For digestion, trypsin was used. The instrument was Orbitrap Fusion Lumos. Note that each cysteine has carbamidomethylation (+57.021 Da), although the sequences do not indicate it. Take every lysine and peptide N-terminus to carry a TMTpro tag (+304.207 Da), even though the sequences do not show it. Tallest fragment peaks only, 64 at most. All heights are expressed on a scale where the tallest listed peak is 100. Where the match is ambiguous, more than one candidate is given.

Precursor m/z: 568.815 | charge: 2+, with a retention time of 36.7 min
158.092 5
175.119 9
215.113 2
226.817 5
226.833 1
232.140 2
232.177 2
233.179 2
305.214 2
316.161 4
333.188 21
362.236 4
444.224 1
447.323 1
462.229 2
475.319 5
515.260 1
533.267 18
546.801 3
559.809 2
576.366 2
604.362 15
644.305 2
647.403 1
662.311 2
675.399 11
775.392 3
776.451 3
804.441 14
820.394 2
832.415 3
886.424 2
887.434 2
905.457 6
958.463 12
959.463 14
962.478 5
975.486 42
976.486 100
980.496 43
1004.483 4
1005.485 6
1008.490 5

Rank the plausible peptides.
GLEAETGR (confident)

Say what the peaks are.
158.092 is y1-NH3; 175.119 is y1; 215.113 is y2-NH3; 232.140 is y2; 305.214 is intact tag; 316.161 is y3-NH3; 333.188 is y3; 362.236 is b1; 444.224 is y4-H2O; 447.323 is a2; 462.229 is y4; 475.319 is b2; 515.260 is y5-H2O; 533.267 is y5; 559.809 is parent-H2O^2; 576.366 is a3; 604.362 is b3; 644.305 is y6-H2O; 647.403 is a4; 662.311 is y6; 675.399 is b4; 775.392 is y7; 776.451 is a5; 804.441 is b5

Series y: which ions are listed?
y1, y2, y3, y4, y5, y6 and y7.

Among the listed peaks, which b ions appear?
b1, b2, b3, b4 and b5.

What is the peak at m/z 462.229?
The signal at m/z 462.229 corresponds to y4, namely the last 4 residues (ETGR), charge 1+.

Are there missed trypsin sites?
Missed cleavages: none.